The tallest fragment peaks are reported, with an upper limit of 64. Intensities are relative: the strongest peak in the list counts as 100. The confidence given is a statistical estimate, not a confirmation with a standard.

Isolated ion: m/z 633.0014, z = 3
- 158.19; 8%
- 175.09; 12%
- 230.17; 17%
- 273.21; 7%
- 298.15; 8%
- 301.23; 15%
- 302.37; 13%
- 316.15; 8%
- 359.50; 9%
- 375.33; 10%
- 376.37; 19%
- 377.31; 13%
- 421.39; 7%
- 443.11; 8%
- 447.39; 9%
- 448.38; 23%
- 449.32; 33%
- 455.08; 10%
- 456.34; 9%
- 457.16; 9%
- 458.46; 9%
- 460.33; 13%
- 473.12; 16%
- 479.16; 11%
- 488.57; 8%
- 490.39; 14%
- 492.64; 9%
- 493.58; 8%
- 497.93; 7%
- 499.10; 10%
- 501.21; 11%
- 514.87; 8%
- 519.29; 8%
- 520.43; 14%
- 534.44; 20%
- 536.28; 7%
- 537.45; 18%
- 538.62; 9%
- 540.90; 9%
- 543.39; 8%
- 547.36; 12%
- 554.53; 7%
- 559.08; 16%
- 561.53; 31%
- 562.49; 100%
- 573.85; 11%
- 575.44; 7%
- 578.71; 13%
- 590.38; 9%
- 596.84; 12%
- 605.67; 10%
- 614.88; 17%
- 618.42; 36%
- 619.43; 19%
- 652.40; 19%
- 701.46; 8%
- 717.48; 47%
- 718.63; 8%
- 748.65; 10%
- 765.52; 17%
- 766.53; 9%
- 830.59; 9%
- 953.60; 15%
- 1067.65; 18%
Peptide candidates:
1. (tmt)-MVSAVLNGMLDQSFR, probability 99%
Modified residues: a TMT 6/10/11-plex tag on the N-terminus
Chemical formula: C79[13C]4H138N21[15N]O24S2
Theoretical neutral mass: 1895.9800 Da
Matched intensity: 33%
Backbone bonds with an ion: 10 of 14
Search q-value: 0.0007
Protein: DNA-dependent protein kinase catalytic subunit (PRKDC, P78527)
Protein's organism: Homo sapiens
Observed mass: 1895.982 Da
Stretches of unproven order: M1-V2, G8-M9, Q12-F14
Matched peaks: 717.48: b5 | 618.42: b4 | 534.44: y9(2+) | 619.43: b4 iso1 | 652.40: y5 | 537.45: y4 | 1067.65: y9 | 765.52: y6 | 473.12: b7(2+) | 953.60: y8 | 460.33: b2 | 175.09: y1 | 547.36: b3 | 766.53: y6 iso1 | 830.59: b6 | 538.62: y4 iso1 | 718.63: b5 iso1 | 158.19: y1-NH3

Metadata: The sample was prepared from Homo sapiens. The protease here was trypsin. The fragmentation method was HCD, and the measurements were made on Orbitrap Fusion. Fragment masses are of low resolution, good to about 0.5 m/z.